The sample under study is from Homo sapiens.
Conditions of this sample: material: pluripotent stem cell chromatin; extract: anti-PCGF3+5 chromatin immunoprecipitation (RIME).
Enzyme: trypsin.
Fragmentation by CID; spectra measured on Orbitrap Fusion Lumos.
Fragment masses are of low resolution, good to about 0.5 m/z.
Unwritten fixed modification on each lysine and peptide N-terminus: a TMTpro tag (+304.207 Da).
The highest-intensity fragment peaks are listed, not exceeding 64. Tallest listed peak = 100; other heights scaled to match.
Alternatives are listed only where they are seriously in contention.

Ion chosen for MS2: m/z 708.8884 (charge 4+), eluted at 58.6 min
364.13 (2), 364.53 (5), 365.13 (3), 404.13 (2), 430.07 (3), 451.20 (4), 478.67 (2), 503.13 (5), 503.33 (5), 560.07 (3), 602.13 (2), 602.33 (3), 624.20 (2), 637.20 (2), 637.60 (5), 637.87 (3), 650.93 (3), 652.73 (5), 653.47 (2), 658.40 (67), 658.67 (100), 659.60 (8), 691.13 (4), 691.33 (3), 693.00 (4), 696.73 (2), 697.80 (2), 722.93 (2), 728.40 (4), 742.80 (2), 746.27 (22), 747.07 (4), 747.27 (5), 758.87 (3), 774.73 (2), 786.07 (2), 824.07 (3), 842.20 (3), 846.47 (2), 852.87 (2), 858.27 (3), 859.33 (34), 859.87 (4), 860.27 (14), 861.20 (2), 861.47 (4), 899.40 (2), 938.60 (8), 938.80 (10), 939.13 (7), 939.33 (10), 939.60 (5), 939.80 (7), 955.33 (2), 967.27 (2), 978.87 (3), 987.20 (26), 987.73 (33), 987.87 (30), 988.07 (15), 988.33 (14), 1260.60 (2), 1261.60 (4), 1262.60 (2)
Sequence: VVVSGLPPSGSWQDLKDHM[Oxidation]R, probability 90%
PTMs: oxidation on M19; Error: -0.2 ppm; Share of listed intensity explained: 39%; Backbone bonds with an ion: 6 of 19; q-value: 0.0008; Observed mass: 2831.524 Da; Residues the ladder does not order: S4-G5, P8-R20
Identified fragments:
938.80,y13²⁺
987.73,y14²⁺
658.67,y14³⁺
404.13,b1
503.13,b2
602.33,b3
746.27,b5
859.33,b6
747.07,b5 13C